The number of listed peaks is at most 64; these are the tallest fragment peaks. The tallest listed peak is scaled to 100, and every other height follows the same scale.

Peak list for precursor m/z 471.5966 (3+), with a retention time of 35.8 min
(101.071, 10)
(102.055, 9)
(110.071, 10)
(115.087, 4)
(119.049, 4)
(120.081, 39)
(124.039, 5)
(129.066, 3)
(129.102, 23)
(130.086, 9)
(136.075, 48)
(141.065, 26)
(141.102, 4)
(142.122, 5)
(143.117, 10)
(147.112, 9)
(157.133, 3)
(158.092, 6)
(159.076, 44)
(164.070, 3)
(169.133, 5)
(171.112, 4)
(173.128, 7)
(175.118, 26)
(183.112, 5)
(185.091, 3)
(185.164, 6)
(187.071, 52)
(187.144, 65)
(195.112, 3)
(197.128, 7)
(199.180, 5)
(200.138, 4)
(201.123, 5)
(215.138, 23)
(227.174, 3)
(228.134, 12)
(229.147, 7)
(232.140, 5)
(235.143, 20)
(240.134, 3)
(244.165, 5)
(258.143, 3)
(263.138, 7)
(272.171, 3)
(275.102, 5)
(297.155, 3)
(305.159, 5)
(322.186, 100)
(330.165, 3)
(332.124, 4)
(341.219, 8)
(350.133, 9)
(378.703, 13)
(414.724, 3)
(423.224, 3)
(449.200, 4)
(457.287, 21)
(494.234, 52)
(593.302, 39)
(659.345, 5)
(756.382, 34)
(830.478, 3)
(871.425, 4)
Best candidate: TLLTLDPSDPK(+57.02)R
Conf.: leaning
Next best: n/a
Peak assignments: {"y1-17": 158.092, "y1": 175.118, "a2": 187.144, "b2-18": 197.128, "b2": 215.138, "y3^2": 229.147, "internal-TLD": 330.165, "y6^2": 378.703, "y3": 457.287, "y5": 659.345, "y7": 871.425}

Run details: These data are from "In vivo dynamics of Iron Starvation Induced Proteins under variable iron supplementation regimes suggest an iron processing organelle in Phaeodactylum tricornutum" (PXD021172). Source organism: Phaeodactylum tricornutum. The digestion used trypsin. Acquisition was done on Q Exactive Plus.